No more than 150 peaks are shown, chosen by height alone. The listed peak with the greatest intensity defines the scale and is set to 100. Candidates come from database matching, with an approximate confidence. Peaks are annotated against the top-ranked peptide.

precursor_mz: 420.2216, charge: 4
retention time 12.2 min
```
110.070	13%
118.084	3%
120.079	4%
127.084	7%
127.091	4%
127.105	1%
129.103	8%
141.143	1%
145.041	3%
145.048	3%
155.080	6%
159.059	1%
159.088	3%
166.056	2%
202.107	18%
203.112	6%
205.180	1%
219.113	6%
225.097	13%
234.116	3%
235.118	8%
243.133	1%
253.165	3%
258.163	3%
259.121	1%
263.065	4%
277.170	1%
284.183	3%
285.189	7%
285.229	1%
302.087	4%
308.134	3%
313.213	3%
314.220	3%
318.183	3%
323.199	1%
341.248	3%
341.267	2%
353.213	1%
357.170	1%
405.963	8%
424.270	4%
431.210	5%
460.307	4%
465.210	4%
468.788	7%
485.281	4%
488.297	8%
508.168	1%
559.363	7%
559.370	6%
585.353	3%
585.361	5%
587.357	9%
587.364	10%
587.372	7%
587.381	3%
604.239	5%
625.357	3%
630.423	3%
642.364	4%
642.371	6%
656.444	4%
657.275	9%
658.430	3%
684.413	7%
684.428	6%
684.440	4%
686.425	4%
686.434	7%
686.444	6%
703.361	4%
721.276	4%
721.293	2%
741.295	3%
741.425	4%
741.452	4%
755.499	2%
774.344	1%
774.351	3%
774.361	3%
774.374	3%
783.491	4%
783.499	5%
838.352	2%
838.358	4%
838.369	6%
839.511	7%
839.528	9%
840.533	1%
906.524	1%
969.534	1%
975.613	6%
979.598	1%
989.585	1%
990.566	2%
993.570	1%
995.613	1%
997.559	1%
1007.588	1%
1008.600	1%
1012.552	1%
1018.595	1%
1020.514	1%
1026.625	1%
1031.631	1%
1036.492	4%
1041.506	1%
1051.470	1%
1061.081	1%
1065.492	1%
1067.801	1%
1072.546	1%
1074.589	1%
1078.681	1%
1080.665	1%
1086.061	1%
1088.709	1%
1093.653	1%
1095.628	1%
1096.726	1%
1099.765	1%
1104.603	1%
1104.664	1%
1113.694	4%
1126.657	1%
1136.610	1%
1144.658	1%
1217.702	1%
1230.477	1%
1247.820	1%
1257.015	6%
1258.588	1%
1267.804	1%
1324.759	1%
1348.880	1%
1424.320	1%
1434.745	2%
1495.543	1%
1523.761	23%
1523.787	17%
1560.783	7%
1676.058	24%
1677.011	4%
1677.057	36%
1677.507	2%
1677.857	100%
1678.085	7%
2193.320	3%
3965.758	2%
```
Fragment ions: {"118.084": "y1 +V", "604.239": "y5", "741.295": "y6 +H", "838.352": "y7 +P", "1036.492": "y9 +VV", "1523.787": "y13", "405.963": "y14^4 +P", "155.080": "b2 +GP", "424.270": "b4 +IR", "642.371": "b6 +AF", "741.452": "b7 +V", "1560.783": "b14", "774.351": "y7-CH4SO", "625.357": "b6-NH3", "1144.658": "b11-NH3", "127.084": "a2", "1677.857": "prec", "110.070": "imm(H)", "120.079": "imm(F)"}
Interpretation: GPIRAFVVPHSHM(ox)DV
Confidence in the match: 90%
Elemental formula: C75H116N22O20S; Calculated mass: 1676.8457 Da; Error: +6.9 ppm; Intensity explained: 29%; Bond coverage: 9 of 14; Source protein: Epididymis-specific alpha-mannosidase (MAN2B2, Q9Y2E5); Residues: 25-39

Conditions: The sample under study is from Homo sapiens. Keep in mind that nobody digested this sample with a protease before measuring it. Measured on TripleTOF 5600.